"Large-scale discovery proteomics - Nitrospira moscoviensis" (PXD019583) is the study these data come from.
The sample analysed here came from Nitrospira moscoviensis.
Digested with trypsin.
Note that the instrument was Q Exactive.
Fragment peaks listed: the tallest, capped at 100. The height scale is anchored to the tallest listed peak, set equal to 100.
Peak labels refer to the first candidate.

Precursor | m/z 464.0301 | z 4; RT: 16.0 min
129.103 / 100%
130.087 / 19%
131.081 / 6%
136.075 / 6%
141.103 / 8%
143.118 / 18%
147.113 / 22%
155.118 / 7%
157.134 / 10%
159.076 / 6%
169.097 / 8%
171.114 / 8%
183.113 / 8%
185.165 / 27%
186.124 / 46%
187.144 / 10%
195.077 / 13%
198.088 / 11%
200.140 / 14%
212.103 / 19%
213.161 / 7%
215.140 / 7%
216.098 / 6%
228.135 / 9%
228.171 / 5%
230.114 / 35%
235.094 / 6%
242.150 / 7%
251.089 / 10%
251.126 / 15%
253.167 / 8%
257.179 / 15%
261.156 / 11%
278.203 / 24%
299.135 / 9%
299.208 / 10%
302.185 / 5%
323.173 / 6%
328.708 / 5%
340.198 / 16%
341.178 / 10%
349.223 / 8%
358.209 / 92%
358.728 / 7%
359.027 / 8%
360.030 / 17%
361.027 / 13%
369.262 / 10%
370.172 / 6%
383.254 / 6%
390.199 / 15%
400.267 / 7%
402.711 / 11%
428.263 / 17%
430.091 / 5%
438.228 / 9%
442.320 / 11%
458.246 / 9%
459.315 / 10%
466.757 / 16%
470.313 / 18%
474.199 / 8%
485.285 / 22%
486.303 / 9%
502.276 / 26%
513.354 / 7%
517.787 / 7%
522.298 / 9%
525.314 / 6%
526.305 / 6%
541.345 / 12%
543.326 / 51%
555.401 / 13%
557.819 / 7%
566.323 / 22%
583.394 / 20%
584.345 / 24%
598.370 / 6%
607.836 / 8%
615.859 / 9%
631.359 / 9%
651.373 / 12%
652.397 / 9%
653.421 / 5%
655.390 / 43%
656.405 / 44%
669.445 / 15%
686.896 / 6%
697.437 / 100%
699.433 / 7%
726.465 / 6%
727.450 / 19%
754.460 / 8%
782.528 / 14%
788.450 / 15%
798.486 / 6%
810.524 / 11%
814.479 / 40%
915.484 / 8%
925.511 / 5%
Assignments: 697.437 (b6), 129.103 (y1-H2O), 358.209 (y3), 543.326 (y5), 656.405 (y6), 814.479 (y8), 185.165 (a2), 147.113 (y1), 485.285 (internal RTLN), 583.394 (b5), 130.087 (y1-NH3), 727.450 (y7), 470.313 (b4), 340.198 (y3-H2O), 669.445 (a6), 782.528 (a7), 555.401 (a5), 261.156 (y2), 810.524 (b7), 341.178 (y3-NH3), 369.262 (b3), 299.208 (internal IGK), 486.303 (y4), 522.298 (y10^2), 349.223 (b6^2), 213.161 (b2), 242.150 (internal AIG), 526.305 (y5-NH3), 131.081 (y2^2), 925.511 (y9-NH3), 328.708 (y6^2)
Potential peptides: {"IVRTLNITQSAIGKPNK": "99%"}
Monoisotopic mass: 1852.0894 Da
Precursor error: +1.0 ppm
Backbone bonds with an ion: 14 of 16
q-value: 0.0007
Source protein: Pyruvoyl-dependent arginine decarboxylase AaxB (pdaD, A0A0K2GIA2)
Measured neutral mass: 1852.091 Da